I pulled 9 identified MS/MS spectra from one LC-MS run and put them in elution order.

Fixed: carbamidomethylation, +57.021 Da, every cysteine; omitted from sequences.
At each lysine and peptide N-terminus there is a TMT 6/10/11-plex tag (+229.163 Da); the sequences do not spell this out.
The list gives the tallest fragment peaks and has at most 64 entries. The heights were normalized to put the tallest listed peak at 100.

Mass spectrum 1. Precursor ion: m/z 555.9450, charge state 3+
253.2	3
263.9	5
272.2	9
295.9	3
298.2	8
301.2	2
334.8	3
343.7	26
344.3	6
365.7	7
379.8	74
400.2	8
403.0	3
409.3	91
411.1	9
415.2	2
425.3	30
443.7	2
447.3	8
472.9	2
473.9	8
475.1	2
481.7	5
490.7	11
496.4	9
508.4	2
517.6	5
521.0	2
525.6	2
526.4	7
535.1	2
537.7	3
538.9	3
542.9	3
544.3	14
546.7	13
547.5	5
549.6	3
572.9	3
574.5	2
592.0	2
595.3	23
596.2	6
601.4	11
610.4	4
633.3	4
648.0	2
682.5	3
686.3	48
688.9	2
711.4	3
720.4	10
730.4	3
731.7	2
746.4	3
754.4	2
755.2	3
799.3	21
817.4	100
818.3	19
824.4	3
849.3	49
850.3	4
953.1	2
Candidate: APQCYPSSVNSAR, high
Elemental formula: C67[13C]4H113N20[15N]O23S; Explained intensity: 58%
Marked peaks:
b_1	301.2
b_4++	343.7
y_8++	409.3
b_5++	425.3
y_4	447.3
y_9++	490.7
b_3	526.4
b_9-H2O++	601.4
b_9++	610.4
y_6	633.3
b_4	686.3
y_7	720.4
b_12++	746.4
y_8	817.4
y_8 isotope	818.3
b_5	849.3
b_5 isotope	850.3

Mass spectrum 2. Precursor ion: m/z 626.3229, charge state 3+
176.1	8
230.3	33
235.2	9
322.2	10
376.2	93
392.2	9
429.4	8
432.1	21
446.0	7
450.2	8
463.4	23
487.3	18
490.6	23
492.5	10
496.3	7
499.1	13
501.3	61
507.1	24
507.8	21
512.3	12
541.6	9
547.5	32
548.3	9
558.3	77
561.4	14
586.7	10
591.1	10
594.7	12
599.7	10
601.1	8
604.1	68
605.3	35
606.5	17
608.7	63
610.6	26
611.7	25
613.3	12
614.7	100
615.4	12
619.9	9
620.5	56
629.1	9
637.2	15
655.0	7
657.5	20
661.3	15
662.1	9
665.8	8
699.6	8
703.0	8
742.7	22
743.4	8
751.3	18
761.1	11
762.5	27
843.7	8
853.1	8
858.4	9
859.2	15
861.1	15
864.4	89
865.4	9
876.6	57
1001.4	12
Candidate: SDGDFLHNTNGNK, high
Elemental formula: C74[13C]8H127N21[15N]2O27; Explained intensity: 51%
Marked peaks:
y_1	376.2
b_2	432.1
b_7++	501.3
y_7++	507.1
y_3	547.5
b_8++	558.3
b_4	604.1
b_9++	608.7
precursor-H2O+++	620.5
y_4	661.3
b_10++	665.8
b_5 or b_12++	751.3
y_5	762.5
b_6	864.4
b_6 isotope	865.4
y_6	876.6
b_7	1001.4

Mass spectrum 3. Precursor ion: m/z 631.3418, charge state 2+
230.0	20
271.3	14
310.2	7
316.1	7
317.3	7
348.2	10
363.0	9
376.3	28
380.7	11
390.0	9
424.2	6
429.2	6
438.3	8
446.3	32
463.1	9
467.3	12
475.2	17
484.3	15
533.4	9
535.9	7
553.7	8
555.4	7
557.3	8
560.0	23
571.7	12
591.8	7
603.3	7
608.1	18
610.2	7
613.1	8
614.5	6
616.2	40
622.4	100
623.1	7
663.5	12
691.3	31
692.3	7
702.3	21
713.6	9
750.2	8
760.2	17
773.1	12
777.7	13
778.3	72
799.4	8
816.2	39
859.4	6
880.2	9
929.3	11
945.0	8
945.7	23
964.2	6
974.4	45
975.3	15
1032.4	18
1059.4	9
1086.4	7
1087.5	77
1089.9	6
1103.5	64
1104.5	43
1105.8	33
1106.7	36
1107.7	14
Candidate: SENMSPVLR, high
Elemental formula: C50[13C]4H93N14[15N]O17S; Explained intensity: 45%
Marked peaks:
b_1	317.3
b_2-NH3	429.2
b_2	446.3
y_4-NH3	467.3
y_4	484.3
b_3	560.0
precursor-H2O++	622.4
b_4	691.3
b_4 isotope	692.3
y_6	702.3
b_5-H2O	760.2
b_5	778.3
y_7-NH3	799.4
y_7	816.2
b_7	974.4
b_7 isotope	975.3
b_8	1087.5

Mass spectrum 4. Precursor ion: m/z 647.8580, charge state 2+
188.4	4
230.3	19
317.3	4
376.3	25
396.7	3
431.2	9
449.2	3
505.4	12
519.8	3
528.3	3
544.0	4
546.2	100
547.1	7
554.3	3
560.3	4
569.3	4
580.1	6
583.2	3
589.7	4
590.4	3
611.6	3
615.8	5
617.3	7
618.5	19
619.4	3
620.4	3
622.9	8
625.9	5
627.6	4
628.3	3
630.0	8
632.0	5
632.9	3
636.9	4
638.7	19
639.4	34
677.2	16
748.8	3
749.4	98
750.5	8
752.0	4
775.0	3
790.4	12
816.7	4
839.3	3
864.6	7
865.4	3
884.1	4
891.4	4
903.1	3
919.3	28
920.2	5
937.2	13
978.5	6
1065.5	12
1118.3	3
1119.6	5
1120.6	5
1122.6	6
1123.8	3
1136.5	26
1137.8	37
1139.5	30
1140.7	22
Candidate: SNDMLEK, high
Elemental formula: C49[13C]8H97N11[15N]2O18S; Explained intensity: 53%
Marked peaks:
b_1	317.3
y_1	376.3
b_2	431.2
y_2	505.4
b_3-H2O	528.3
b_3	546.2
b_3 isotope	547.1
y_3	618.5
y_3 isotope	619.4
precursor-H2O++	638.7
b_4	677.2
y_4	749.4
y_4 isotope	750.5
b_5	790.4
y_5	864.6
y_5 isotope	865.4
a_6	891.4
b_6	919.3
b_6 isotope	920.2
y_6	978.5

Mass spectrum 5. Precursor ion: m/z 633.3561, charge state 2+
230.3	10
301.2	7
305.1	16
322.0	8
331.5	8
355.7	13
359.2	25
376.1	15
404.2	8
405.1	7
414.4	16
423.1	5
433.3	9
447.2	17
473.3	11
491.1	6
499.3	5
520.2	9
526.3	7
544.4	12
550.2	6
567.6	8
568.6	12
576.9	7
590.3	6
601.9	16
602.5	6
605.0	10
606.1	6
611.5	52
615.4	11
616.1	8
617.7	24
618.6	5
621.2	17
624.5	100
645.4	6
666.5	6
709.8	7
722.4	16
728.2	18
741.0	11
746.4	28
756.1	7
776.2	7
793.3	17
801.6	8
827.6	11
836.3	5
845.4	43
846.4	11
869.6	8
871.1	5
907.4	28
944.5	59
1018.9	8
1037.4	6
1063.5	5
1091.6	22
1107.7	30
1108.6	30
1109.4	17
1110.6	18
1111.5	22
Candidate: ENATTVVFR, high
Elemental formula: C53[13C]4H93N14[15N]O17; Explained intensity: 48%
Marked peaks:
y_2-NH3	305.1
y_2	322.0
b_1	359.2
y_3-NH3	404.2
b_2	473.3
y_4	520.2
b_3-H2O	526.3
b_3	544.4
y_5	621.2
precursor-H2O++	624.5
b_4	645.4
y_6	722.4
b_5-H2O	728.2
b_5	746.4
y_7	793.3
b_6	845.4
b_6 isotope	846.4
y_8	907.4
b_7	944.5
a_8	1063.5
b_8	1091.6

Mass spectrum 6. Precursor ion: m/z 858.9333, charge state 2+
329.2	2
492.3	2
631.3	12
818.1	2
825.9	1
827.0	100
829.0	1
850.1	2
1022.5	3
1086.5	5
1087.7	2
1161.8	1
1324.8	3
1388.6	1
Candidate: VYFGM[+15.9949]QDGSVNVR, fairly high
Elemental formula: C72[13C]4H118N19[15N]O23S; Explained intensity: 18%
Marked peaks:
b_1	329.2
b_2	492.3
y_6	631.3
b_7	1086.5
b_7 isotope	1087.7
y_12	1388.6

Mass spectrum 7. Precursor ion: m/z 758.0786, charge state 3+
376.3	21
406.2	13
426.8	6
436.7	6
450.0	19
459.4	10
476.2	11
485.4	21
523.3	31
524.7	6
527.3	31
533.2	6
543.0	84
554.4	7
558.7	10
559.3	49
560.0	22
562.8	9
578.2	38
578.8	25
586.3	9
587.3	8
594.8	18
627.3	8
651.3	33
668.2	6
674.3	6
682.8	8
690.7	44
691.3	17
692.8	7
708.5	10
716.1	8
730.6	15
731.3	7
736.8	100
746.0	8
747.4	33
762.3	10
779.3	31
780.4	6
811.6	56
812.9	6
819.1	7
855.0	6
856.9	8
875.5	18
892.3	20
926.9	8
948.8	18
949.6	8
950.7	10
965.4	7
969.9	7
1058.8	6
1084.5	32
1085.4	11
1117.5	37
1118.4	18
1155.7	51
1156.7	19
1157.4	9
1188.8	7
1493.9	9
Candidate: LMISHSADAPQIQQM[+15.9949]K, high
Elemental formula: C92[13C]8H168N24[15N]2O29S2; Explained intensity: 58%
Marked peaks:
y_1	376.3
b_5++	406.2
b_6++	450.0
b_7++	485.4
y_2	523.3
b_8++	543.0
a_3	559.3
y_13+++	562.8
b_9++	578.2
y_8++	594.8
b_10++	627.3
y_3	651.3
b_4	674.3
b_11++	690.7
y_11++	731.3
b_12++	747.4
y_4-NH3	762.3
y_4	779.3
y_4 isotope	780.4
b_13++	811.6
b_14++ or y_5-NH3	875.5
b_15++	948.8
y_15++	965.4
b_8	1084.5
b_8 isotope	1085.4
y_7	1117.5
y_7 isotope	1118.4
y_8	1188.8
b_12	1493.9

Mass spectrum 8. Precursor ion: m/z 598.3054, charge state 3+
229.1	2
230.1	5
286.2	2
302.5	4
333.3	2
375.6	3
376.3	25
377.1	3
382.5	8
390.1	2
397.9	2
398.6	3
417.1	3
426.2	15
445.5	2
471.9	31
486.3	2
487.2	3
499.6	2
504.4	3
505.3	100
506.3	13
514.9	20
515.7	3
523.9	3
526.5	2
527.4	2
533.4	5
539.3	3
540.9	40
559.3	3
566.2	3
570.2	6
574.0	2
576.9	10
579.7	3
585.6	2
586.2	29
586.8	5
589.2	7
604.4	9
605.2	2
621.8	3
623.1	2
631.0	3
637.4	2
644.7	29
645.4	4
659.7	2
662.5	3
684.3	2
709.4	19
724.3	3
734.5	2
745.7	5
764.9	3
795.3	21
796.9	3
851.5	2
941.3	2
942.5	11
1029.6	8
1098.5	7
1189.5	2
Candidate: MATDFFSCVEK, high
Elemental formula: C74[13C]8H127N15[15N]2O23S2; Explained intensity: 62%
Marked peaks:
y_1	376.3
y_1 isotope	377.1
y_5++	426.2
b_6++	471.9
y_2	505.3
y_2 isotope	506.3
b_3	533.4
b_8-H2O++ or y_3-H2O	586.2
y_3	604.4
y_3 isotope	605.2
y_8++	631.0
b_9++	644.7
b_10++	709.4
b_5	795.3
y_5	851.5
b_6	942.5
b_7	1029.6
b_8	1189.5

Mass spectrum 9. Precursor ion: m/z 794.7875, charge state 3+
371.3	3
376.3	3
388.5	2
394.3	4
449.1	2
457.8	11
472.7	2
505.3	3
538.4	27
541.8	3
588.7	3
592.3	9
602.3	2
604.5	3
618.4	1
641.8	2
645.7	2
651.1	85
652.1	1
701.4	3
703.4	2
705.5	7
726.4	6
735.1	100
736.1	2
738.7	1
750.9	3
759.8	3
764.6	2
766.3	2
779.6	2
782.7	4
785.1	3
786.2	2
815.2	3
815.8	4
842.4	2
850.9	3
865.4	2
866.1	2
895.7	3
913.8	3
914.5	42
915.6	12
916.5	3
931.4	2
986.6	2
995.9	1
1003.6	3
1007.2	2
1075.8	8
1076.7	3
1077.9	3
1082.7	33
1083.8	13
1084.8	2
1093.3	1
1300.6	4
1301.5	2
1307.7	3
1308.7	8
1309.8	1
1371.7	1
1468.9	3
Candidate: TGISLNVPAPQPLCISEK, high
Elemental formula: C100[13C]8H182N24[15N]2O31S; Explained intensity: 76%
Marked peaks:
y_1	376.3
b_7++	457.8
y_2	505.3
y_7++	538.4
b_9++	541.8
y_3	592.3
y_9++	651.1
b_5	701.4
y_4	705.5
y_11++	735.1
y_5	865.4
b_7	914.5
b_7 isotope	915.6
b_9	1082.7
b_9 isotope	1083.8
y_9	1300.6
y_9 isotope	1301.5
b_11	1307.7
y_11	1468.9

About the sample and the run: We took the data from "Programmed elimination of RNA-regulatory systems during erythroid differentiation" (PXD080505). Species in the dataset: Homo sapiens and Mus musculus. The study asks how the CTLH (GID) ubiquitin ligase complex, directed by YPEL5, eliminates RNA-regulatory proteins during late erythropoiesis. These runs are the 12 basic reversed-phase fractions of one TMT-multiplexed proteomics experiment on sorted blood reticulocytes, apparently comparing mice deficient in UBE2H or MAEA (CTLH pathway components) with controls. Experimental condition: material: sorted blood reticulocytes; method: TMT multiplexed, SPS-MS3 with FAIMS; fraction: BPRP fraction 12. Proteins were digested with trypsin. Ions fragmented via CID. Expect fragment mass errors of up to 0.5 m/z.